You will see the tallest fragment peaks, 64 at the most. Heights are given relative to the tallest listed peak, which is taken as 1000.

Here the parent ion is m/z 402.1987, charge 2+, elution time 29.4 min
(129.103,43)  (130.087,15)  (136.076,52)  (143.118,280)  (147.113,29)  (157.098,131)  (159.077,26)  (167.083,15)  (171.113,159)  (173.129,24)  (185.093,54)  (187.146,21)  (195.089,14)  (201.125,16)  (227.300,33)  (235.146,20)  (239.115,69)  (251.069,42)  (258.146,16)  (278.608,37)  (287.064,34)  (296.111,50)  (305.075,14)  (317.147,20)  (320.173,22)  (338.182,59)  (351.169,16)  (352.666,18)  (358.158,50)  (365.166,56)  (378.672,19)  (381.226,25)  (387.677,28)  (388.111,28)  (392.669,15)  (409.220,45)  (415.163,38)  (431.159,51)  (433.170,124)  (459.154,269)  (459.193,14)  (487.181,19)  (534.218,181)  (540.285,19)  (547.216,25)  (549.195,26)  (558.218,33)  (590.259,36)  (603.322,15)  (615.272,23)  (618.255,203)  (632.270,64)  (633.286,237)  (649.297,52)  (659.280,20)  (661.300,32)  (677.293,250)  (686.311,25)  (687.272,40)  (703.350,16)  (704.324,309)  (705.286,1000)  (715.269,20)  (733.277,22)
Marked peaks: y1-H2O at 129.103, y1-NH3 at 130.087, a2 at 143.118, y1 at 147.113, b2 at 171.113, y2 at 296.111, y5^2+ at 317.147, internal VTH-H2O at 320.173, internal VTH at 338.182, y6^2+ at 352.666, internal THC(+45.99) at 388.111, internal AVTH at 409.220, y3-H2O at 415.163, y3 at 433.170, internal VTHC(+45.99) at 487.181, y4 at 534.218, y5-H2O at 615.272, y5 at 633.286, y6-H2O at 686.311, y6 at 704.324
Candidate: VAVTHC(+45.99)K (confidence 99%)
Mods: methylthio (MMTS) blocking on C6
Bond coverage: 6 of 6
Measured neutral mass: 802.383 Da
Stretches of unproven order: none

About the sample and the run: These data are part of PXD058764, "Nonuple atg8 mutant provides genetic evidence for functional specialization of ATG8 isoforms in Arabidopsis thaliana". Origin (species): Arabidopsis thaliana. Sample details: strain: Col-0; material: seedlings, 7-day-old; extract: streptavidin pull-down of biotinylated proteins, on-bead trypsin digest. The digesting enzyme was trypsin. MS2 spectra: HCD, acquired on Orbitrap Exploris 480.